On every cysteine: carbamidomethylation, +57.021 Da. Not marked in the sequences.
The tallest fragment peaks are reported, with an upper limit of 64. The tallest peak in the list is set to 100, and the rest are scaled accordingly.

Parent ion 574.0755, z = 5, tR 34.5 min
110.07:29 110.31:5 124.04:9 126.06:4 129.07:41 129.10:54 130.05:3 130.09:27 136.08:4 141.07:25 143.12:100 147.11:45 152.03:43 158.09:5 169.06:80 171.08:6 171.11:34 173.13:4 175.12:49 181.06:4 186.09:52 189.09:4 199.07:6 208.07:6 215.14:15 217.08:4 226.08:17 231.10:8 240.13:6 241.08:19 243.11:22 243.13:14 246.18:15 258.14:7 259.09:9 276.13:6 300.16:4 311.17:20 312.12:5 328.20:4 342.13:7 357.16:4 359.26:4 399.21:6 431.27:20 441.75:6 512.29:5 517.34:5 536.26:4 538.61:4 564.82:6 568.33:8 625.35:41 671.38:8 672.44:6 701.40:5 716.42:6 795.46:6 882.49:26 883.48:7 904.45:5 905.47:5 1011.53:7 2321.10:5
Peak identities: y1 at 175.12, y3 at 431.27, y4 at 568.33, y5 at 625.35, y7 at 795.46, y8 at 882.49, y8++ at 441.75, y9 at 1011.53, b2 at 186.09, b3 at 243.11, b2-NH3 at 169.06, b3-NH3 at 226.08, a2 at 158.09, internal SGL-H2O at 240.13, internal SGL at 258.14, internal GLE at 300.16, Imm-H at 110.07
Peptide: GQGLEEADTSHSRQDMLESGLGHQKR (90%)
Calculated monoisotopic mass: 2865.3424 Da; Precursor error: -0.4 ppm; Intensity explained: 38%; Bond coverage: 9 of 25; Residues the ladder does not order: G1-Q2, L4-L17, G20-L21, Q24-K25

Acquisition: This sample is of Homo sapiens origin. The proteins had been digested by trypsin. The fragmentation method was HCD.